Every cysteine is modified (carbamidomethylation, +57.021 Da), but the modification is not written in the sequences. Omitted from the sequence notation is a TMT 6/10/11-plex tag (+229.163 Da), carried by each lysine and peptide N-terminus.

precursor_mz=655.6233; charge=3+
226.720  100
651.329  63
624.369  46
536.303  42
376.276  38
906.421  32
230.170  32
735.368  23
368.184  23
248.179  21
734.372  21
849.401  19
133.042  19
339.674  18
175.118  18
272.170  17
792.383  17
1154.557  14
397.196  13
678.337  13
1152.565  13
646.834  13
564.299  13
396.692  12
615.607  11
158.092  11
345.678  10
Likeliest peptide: GYGGGGGGGGCTM(ox)DCK (99%)
Formula: C72[13C]8H127N21[15N]2O28S3; Calculated monoisotopic mass: 1963.8592 Da; Error: -5.7 ppm; Intensity explained: 46%; Observed mass: 1963.848 Da; Order not shown by the fragments: G1-G4, C11-M13
Fragment annotation:
y3 651.33
y2 536.30
y1 376.28
b10 906.42
whole tag 230.17
y4-CH4SO 734.37
b9 849.40
immonium C(cam) 133.04
b8 792.38
b6 678.34
b4 564.30

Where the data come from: Sample organism: Arabidopsis thaliana. Recorded for this sample: material: whole seedlings. The peptides result from digestion with trypsin. Fragmentation was carried out by HCD, with Q Exactive as the instrument.